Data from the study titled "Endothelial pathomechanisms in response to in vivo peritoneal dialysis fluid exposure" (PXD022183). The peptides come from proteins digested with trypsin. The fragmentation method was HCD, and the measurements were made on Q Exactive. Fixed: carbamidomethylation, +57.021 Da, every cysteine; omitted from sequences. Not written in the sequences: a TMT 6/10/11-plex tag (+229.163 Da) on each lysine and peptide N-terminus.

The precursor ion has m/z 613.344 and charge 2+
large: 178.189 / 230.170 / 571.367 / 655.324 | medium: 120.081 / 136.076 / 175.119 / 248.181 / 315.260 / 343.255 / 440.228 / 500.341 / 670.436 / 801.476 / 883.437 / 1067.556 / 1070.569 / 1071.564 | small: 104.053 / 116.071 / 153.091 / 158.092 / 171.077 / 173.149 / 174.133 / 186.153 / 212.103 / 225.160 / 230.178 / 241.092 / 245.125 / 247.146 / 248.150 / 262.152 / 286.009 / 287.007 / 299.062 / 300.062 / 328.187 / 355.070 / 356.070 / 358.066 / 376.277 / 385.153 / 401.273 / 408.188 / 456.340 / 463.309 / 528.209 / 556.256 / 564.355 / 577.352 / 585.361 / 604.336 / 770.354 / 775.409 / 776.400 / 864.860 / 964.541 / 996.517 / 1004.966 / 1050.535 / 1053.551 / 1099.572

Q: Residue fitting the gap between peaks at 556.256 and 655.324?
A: A residue mass of 99.068, that of valine (V), matches the observed gap of 99.068.

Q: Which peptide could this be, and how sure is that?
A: ILDVMYSR
Conf.: 99%

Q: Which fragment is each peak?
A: 104.05 -> Imm-M, 136.08 -> Imm-Y, 158.09 -> y1-NH3, 175.12 -> y1, 230.17 -> whole tag, 245.13 -> y2-NH3, 262.15 -> y2, 315.26 -> a1, 328.19 -> internal-LDV, 343.26 -> b1, 408.19 -> y3-NH3, 456.34 -> b2, 556.26 -> y4, 571.37 -> b3, 604.34 -> precursor-H2O^2, 655.32 -> y5, 670.44 -> b4, 770.35 -> y6, 801.48 -> b5, 883.44 -> y7, 964.54 -> b6